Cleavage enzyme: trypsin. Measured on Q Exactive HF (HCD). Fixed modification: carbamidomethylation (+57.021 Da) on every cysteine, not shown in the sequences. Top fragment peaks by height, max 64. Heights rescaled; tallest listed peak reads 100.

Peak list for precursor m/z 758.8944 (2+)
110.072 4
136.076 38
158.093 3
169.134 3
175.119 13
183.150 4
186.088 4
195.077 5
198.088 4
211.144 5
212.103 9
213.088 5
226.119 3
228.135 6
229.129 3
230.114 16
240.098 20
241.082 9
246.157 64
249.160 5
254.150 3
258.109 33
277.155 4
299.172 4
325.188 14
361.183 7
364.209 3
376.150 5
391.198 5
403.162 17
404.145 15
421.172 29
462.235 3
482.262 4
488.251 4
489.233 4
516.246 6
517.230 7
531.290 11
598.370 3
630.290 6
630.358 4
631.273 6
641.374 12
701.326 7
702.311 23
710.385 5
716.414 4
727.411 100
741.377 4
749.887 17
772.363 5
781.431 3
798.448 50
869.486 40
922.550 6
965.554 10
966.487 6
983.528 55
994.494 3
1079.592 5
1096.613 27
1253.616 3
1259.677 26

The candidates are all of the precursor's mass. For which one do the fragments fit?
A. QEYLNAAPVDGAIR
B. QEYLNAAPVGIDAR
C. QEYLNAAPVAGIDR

B, i.e. QEYLNAAPVGIDAR.

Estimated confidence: 99%
Annotation: 136.08 is Y immonium, 158.09 is y1-NH3, 175.12 is y1, 186.09 is internal NA, 228.14 is internal LN, 229.13 is y2-NH3, 230.11 is a2, 240.10 is b2-H2O, 241.08 is b2-NH3, 246.16 is y2, 249.16 is internal YL-CO, 254.15 is internal PVG, 258.11 is b2, 277.16 is internal YL, 299.17 is internal LNA, 325.19 is internal APVG, 361.18 is y3, 364.21 is y7++, 391.20 is internal YLN, 403.16 is b3-H2O, 404.15 is b3-NH3, 421.17 is b3, 462.24 is internal YLNA, 482.26 is internal PVGID, 516.25 is b4-H2O, 517.23 is b4-NH3, 531.29 is y5, 630.29 is b5-H2O, 630.36 is y6, 631.27 is b5-NH3, 701.33 is b6-H2O, 702.31 is b6-NH3, 710.39 is y7-NH3, 727.41 is y7, 749.89 is parent-H2O++, 772.36 is b7-H2O, 798.45 is y8, 869.49 is y9, 983.53 is y10, 1079.59 is y11-NH3, 1096.61 is y11, 1253.62 is b12-H2O, 1259.68 is y12